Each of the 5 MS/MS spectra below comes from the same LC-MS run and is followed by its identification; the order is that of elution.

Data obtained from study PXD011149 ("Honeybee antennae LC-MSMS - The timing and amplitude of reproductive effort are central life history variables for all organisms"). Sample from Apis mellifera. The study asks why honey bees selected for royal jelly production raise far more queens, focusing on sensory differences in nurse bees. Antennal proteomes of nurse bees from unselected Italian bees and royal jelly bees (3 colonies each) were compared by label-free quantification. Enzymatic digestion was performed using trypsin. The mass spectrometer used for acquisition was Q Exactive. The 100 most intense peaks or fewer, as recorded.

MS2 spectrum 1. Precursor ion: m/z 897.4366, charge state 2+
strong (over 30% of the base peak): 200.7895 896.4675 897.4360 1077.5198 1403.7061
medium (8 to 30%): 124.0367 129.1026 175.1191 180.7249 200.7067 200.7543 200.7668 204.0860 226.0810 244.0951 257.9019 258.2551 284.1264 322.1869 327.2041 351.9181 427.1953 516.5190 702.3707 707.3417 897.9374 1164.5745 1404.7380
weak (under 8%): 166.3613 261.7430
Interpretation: SSSEPTKEQLQQEFR
Confidence: 0.90
Mods: none
Annotated peaks:
| m/z | ion |
|---|---|
| 175.1191 | y_1 |
| 244.0951 | b_3-H2O |
| 322.1869 | y_2 |
| 702.3707 | y_11++ |
| 707.3417 | y_5 |
| 897.4360 | parent++ |
| 897.9374 | parent++ isotope |
| 1077.5198 | y_8 |
| 1403.7061 | y_11 |

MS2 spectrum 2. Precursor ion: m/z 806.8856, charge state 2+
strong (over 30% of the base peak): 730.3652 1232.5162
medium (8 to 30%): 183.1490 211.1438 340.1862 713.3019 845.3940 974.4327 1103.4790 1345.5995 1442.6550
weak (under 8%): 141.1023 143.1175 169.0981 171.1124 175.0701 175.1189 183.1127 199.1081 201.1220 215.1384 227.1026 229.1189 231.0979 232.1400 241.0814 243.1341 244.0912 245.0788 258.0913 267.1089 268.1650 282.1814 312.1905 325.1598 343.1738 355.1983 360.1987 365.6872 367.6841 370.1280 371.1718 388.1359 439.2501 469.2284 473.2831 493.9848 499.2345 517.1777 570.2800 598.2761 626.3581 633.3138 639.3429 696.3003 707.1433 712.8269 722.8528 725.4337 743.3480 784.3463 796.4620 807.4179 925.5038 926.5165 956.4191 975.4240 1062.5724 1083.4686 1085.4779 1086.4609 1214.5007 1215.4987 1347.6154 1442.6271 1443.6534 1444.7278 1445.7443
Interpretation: VAPLEEEDPC[+57.0215]IQGR
Confidence: 0.99
Mods: carbamidomethylation on C10
Annotated peaks:
| m/z | ion |
|---|---|
| 141.1023 | AP-CO internal |
| 143.1175 | a_2 |
| 169.0981 | AP internal |
| 171.1124 | b_2 |
| 175.1189 | y_1 |
| 183.1490 | PL-CO internal |
| 211.1438 | PL internal |
| 215.1384 | LE-CO internal |
| 232.1400 | y_2 |
| 243.1341 | LE internal |
| 245.0788 | ED internal |
| 258.0913 | PC[+57.0215] internal |
| 268.1650 | b_3 |
| 282.1814 | APL internal |
| 340.1862 | PLE internal |
| 343.1738 | y_3-NH3 |
| 360.1987 | y_3 |
| 371.1718 | PC[+57.0215]I internal |
| 388.1359 | EEE internal |
| 469.2284 | PLEE internal |
| 473.2831 | y_4 |
| 499.2345 | PC[+57.0215]IQ internal |
| 633.3138 | y_5 |
| 712.8269 | y_12-H2O++ |
| 713.3019 | PLEEED internal |
| 730.3652 | y_6 |
| 845.3940 | y_7 |
| 956.4191 | y_8-H2O |
| 974.4327 | y_8 |
| 1085.4779 | y_9-H2O |
| 1086.4609 | y_9-NH3 |
| 1103.4790 | y_9 |
| 1214.5007 | y_10-H2O |
| 1215.4987 | y_10-H2O isotope |
| 1232.5162 | y_10 |
| 1345.5995 | y_11 |
| 1442.6550 | y_12 |
| 1443.6534 | y_12 isotope |

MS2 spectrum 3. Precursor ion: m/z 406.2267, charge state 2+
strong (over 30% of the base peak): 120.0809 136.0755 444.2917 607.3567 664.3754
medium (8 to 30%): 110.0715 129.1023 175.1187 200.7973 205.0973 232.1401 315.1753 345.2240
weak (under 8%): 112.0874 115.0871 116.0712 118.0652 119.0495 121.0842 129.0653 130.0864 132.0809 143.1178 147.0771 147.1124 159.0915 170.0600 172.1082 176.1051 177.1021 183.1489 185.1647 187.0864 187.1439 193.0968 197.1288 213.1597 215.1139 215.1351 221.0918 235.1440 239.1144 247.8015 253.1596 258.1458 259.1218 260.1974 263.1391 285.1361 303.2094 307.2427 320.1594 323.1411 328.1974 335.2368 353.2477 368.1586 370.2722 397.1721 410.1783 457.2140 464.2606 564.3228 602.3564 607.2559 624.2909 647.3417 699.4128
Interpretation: FGYVIGR
Confidence: 0.99
Mods: none
Annotated peaks:
| m/z | ion |
|---|---|
| 112.0874 | imm. R-NH3 |
| 120.0809 | imm. F |
| 121.0842 | imm. F isotope |
| 136.0755 | imm. Y |
| 175.1187 | y_1 |
| 177.1021 | a_2 |
| 185.1647 | VI-CO internal |
| 187.0864 | b_2-H2O |
| 193.0968 | GY-CO internal |
| 205.0973 | b_2 |
| 213.1597 | VI internal |
| 215.1139 | y_2-NH3 |
| 221.0918 | GY internal |
| 232.1401 | y_2 |
| 235.1440 | YV-CO internal |
| 263.1391 | YV internal |
| 320.1594 | GYV internal |
| 328.1974 | y_3-NH3 |
| 345.2240 | y_3 |
| 368.1586 | b_3 |
| 444.2917 | y_4 |
| 607.3567 | y_5 |
| 664.3754 | y_6 |

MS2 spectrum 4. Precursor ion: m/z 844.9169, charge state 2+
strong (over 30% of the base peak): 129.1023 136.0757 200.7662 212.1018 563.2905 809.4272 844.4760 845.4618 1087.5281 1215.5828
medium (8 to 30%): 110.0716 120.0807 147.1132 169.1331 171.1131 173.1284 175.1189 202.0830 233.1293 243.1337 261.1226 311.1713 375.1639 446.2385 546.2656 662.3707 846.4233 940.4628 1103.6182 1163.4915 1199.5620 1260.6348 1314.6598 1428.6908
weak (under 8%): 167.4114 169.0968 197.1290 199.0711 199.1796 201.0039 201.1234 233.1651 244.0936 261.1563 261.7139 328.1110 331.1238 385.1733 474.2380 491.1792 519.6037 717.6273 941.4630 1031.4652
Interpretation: YPNVQFMFVPYQR
Confidence: 0.99
Mods: none
Annotated peaks:
| m/z | ion |
|---|---|
| 120.0807 | imm. F |
| 136.0757 | imm. Y |
| 169.1331 | VP-CO internal |
| 175.1189 | y_1 |
| 197.1290 | VP internal |
| 212.1018 | PN internal |
| 233.1293 | a_2 |
| 261.1226 | b_2 |
| 311.1713 | PNV internal |
| 375.1639 | b_3 |
| 446.2385 | a_4 |
| 474.2380 | b_4 |
| 546.2656 | y_4-NH3 |
| 563.2905 | y_4 |
| 662.3707 | y_5 |
| 809.4272 | y_6 |
| 940.4628 | y_7 |
| 941.4630 | y_7 isotope |
| 1087.5281 | y_8 |
| 1215.5828 | y_9 |
| 1314.6598 | y_10 |
| 1428.6908 | y_11 |

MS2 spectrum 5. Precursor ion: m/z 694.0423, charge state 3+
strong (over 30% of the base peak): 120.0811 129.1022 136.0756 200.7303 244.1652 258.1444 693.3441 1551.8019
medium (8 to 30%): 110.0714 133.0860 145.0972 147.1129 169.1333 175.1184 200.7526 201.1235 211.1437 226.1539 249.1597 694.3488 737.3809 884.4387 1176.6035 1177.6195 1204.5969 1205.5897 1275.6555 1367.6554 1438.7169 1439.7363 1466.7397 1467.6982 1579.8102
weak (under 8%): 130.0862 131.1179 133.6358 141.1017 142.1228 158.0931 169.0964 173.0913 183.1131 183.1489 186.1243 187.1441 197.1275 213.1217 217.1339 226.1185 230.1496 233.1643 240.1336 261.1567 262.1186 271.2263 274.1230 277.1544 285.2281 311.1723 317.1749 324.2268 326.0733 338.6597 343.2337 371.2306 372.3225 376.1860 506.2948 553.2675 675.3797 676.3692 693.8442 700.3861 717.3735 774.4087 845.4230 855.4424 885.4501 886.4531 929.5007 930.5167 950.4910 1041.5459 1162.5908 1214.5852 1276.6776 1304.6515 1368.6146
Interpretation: SGILYLFDRPSEPVYVPK
Confidence: 0.90
Mods: none
Annotated peaks:
| m/z | ion |
|---|---|
| 120.0811 | imm. F |
| 129.1022 | y_1-H2O |
| 130.0862 | y_1-NH3 |
| 136.0756 | imm. Y |
| 147.1129 | y_1 |
| 226.1539 | y_2-H2O |
| 230.1496 | a_3 |
| 240.1336 | b_3-H2O |
| 244.1652 | y_2 |
| 258.1444 | b_3 |
| 343.2337 | y_3 |
| 371.2306 | b_4 |
| 376.1860 | LFD internal |
| 506.2948 | y_4 |
| 717.3735 | y_12++ |
| 855.4424 | y_14++ |